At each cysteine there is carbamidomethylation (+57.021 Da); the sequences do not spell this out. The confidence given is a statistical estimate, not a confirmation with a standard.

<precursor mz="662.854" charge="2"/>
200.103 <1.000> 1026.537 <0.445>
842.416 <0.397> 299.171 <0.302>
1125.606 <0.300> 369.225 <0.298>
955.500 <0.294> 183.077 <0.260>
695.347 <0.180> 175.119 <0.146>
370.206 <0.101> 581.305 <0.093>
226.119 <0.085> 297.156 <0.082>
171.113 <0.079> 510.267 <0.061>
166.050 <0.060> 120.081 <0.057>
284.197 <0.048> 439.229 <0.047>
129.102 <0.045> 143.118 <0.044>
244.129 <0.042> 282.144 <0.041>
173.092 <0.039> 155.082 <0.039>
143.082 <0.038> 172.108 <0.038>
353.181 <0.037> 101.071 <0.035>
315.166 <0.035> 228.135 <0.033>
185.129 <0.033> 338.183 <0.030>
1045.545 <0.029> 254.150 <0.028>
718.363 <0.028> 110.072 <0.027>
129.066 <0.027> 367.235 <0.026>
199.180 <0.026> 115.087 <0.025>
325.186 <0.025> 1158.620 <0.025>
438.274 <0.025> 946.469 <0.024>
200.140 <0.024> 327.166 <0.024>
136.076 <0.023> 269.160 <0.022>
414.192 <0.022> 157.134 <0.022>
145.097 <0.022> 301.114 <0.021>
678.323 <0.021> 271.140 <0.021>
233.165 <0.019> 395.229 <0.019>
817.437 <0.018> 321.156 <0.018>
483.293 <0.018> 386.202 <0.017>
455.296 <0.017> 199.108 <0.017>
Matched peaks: 101.071 = imm Q, 120.081 = imm F, 136.076 = imm Y, 143.118 = VA-CO internal, 145.097 = AT-CO internal, 155.082 = AT-H2O internal, 157.134 = AL-CO internal, 171.113 = VA internal, 172.108 = a2, 173.092 = AT internal, 175.119 = y1, 183.077 = b2-NH3, 185.129 = AL internal, 200.103 = b2, 200.140 = QV-CO internal, 228.135 = QV internal, 282.144 = b3-NH3, 284.197 = VAL internal, 299.171 = b3, 321.156 = y2-NH3, 338.183 = y2, 353.181 = b4-NH3, 370.206 = b4, 439.229 = y3, 455.296 = a5, 483.293 = b5, 510.267 = y4, 581.305 = y5, 678.323 = y6-NH3, 695.347 = y6, 842.416 = y7, 955.500 = y8, 1026.537 = y9, 1125.606 = y10
Top hit: AQVALFNAATYR
Confidence: high
Elemental formula: C60H93N17O17; Explained intensity: 78%; Bonds covered: 10 of 11; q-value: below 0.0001; Protein: Tetratricopeptide repeat protein (MXAN_4870, Q1D2U5); Observed mass: 1323.693 Da
Looks chimeric with: AATAVGADGIIVEVHPDPPR (3+, m/z 662.35): 143.082 = b2, 244.129 = b3, 315.166 = b4, 369.225 = y3, 718.363 = y6, 817.437 = y7, 946.469 = y8, 1045.545 = y9, 1158.620 = y10

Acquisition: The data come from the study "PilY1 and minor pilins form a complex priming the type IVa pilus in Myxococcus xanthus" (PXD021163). Source organism: Myxococcus xanthus DK 1622. Conditions of this sample: strain: DK1622 derivative. Enzyme used for proteolysis: trypsin. The mass spectrometer used for acquisition was Q Exactive.